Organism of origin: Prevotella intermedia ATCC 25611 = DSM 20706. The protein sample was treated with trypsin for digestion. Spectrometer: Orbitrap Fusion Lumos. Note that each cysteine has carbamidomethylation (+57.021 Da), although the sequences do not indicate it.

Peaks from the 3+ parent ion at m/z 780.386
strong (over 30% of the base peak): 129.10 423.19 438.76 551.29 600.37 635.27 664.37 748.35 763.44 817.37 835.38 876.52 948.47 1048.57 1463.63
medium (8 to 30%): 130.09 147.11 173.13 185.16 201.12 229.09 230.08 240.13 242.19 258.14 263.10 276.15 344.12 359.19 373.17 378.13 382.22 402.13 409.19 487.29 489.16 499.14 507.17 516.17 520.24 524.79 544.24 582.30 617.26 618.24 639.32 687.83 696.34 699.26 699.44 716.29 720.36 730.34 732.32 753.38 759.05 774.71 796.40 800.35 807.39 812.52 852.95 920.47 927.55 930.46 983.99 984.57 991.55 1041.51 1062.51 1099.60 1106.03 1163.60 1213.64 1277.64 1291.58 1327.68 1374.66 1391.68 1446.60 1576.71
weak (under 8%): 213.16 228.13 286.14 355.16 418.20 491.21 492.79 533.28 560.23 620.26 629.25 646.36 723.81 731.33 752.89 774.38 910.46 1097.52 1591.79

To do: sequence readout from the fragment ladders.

From precursor m/z 780.386 and charge 3+, the neutral mass comes to 2338.136 Da.

In the y series, reading runs from the C-terminus and begins at water plus a proton (19.018):
y1 147.11: +128.09 = K
y2 276.15: +129.04 = E
y3 423.19: +147.04 = M(+15.99)
y4 551.29: +128.10 = K
y5 664.37: +113.08 = L/I
y6 763.44: +99.07 = V
y7 876.52: +113.08 = L/I
y8 991.55: +115.03 = D
y9 1048.57: +57.02 = G
y10 1163.60: +115.03 = D
y11 1277.64: +114.04 = N
y12 1391.68: +114.04 = N
y14 1591.79: +200.11 = a gap consistent with L/I + S, or T + V
MH+ - last y ion: 747.35 = an unassigned stretch

For the b series, read from the N-terminus and start from a proton (1.007):
b2 258.14: +257.13 = a gap consistent with A + W, or E + K, or R + T
b3 373.17: +115.03 = D
b4 520.24: +147.07 = F
b5 635.27: +115.03 = D
b6 748.35: +113.08 = L/I
b7 835.38: +87.03 = S
b8 948.47: +113.09 = L/I
b9 1062.51: +114.04 = N
b11 1291.58: +229.07 = a gap consistent with D + N
b13 1463.63: +172.05 = a gap consistent with D + G
b14 1576.71: +113.08 = L/I

These singly charged ions give only part of the sequence: [257.13]DFDLSLNNDGDLVLKM[Oxidation]EK. Any L could be I.

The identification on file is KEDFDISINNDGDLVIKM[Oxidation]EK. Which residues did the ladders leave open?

257.13 Da is KE, whose residues add up to 257.138.
Peptide mass: 2338.136 Da (calculated).

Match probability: 0.99
Fragment annotation: 129.10: y1-H2O; 130.09: y1-NH3; 147.11: y1; 173.13: internal IS-CO; 185.16: internal LV-CO; 201.12: internal IS; 213.16: internal LV; 228.13: internal IN; 229.09: internal NN; 230.08: internal ND; 240.13: b2-H2O; 242.19: internal IK; 258.14: b2; 263.10: internal DF; 276.15: y2; 286.14: internal GDL; 344.12: internal NND; 355.16: b3-H2O; 359.19: y3-CH4SO; 373.17: b3; 378.13: internal DFD; 382.22: y6 2+; 402.13: internal NDGD; 409.19: b7-H2O 2+; 418.20: b7 2+; 423.19: y3; 438.76: y7 2+; 487.29: y4-CH4SO; 491.21: internal DFDI; 492.79: y9-CH4SO 2+; 507.17: internal EDFD; 520.24: b4; 524.79: y9 2+; 533.28: y4-H2O; 551.29: y4; 582.30: y10 2+; 600.37: y5-CH4SO; 617.26: b5-H2O; 618.24: b5-NH3; 635.27: b5; 639.32: y11 2+; 646.36: y5-H2O; 664.37: y5; 687.83: y12-NH3 2+; 696.34: y12 2+; 699.44: y6-CH4SO; 720.36: a6; 723.81: b13-NH3 2+; 730.34: b6-H2O; 731.33: b6-NH3; 732.32: b13 2+; 748.35: b6; 752.89: y13 2+; 753.38: y13 2+ iso1; 759.05: p-CH4SO 3+; 763.44: y6; 774.38: p-H2O 3+; 774.71: p-NH3 3+; 796.40: y14 2+; 807.39: a7; 812.52: y7-CH4SO; 817.37: b7-H2O; 835.38: b7; 852.95: y15 2+; 876.52: y7; 910.46: y16 2+; 920.47: a8; 927.55: y8-CH4SO; 930.46: b8-H2O; 948.47: b8; 983.99: y17 2+; 984.57: y9-CH4SO; 991.55: y8; 1041.51: y18 2+; 1048.57: y9; 1062.51: b9; 1097.52: y19-NH3 2+; 1099.60: y10-CH4SO; 1106.03: y19 2+; 1163.60: y10; 1213.64: y11-CH4SO; 1277.64: y11; 1291.58: b11; 1327.68: y12-CH4SO; 1374.66: y12-NH3; 1391.68: y12; 1446.60: b13-NH3; 1463.63: b13; 1576.71: b14; 1591.79: y14